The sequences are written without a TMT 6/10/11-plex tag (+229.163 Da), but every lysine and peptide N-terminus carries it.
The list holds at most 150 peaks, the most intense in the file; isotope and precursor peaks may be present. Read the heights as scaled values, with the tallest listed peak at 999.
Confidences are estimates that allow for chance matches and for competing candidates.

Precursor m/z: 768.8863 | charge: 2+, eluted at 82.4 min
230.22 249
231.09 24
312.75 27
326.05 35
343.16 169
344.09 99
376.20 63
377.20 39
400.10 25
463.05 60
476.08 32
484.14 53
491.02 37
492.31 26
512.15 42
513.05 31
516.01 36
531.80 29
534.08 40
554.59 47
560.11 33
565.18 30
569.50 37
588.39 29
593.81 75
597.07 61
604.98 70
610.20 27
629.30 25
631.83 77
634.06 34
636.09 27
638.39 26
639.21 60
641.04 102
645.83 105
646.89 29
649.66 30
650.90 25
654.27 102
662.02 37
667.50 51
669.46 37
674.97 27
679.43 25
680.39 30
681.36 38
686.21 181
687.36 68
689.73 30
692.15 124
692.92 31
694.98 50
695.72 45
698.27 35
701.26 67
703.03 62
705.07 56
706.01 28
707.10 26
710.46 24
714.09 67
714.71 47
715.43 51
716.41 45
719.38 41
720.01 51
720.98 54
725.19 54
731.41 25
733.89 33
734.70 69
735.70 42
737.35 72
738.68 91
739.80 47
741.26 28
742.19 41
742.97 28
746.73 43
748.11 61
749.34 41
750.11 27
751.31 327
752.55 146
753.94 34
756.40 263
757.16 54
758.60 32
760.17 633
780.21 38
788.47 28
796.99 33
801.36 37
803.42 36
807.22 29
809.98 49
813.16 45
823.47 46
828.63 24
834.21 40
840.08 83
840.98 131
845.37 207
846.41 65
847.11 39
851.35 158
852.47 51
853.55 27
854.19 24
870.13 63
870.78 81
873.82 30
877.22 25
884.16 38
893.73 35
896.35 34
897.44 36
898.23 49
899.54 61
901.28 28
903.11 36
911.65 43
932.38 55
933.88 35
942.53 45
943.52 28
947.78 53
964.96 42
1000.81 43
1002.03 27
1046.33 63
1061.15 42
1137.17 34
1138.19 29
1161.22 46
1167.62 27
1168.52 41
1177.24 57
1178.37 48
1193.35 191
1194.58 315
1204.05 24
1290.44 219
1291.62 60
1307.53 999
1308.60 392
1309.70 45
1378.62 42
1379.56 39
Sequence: IGPGSGFSNFNPN
Est. probability: 99%
Modified residues: only the fixed ones
Calculated monoisotopic mass: 1535.7571 Da
Precursor mass error: +0.6 ppm
Matched intensity: 37%
Cleavages seen: 8 of 12
Protein: Trinucleotide repeat-containing gene 6B protein (TNRC6B, Q9UPQ9)
Protein positions: 293-305
Order not shown by the fragments: P3-S5, N9-F10, P12-N13
Fragment annotation: 1307.53 b11; 760.17 parent-18^2+; 1308.60 b11 isotope; 1194.58 y12; 230.22 y2; 1290.44 b11-17; 845.37 b7; 1193.35 b10; 343.16 b1; 692.15 y6; 641.04 b5; 846.41 b7 isotope; 1291.62 b11-17 isotope; 932.38 b8; 698.27 b6; 896.35 y8; 680.39 b6-18; 400.10 b2

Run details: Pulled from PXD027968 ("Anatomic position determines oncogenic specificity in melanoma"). Species sampled: Homo sapiens. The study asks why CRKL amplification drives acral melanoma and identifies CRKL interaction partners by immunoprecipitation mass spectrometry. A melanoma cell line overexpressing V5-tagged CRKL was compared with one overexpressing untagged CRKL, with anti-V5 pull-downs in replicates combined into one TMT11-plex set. Sample conditions: strain: WM3918; material: melanoma cells; genotype: CRKL overexpression; extract: anti-V5 immunoprecipitation; multiplexed groups: V5-tagged CRKL bait (6 replicates) and untagged CRKL control (5 replicates). Cleavage enzyme: trypsin. Recorded with CID fragmentation (instrument: Orbitrap Fusion Lumos). The fragment scans are low resolution (about ±0.5 m/z).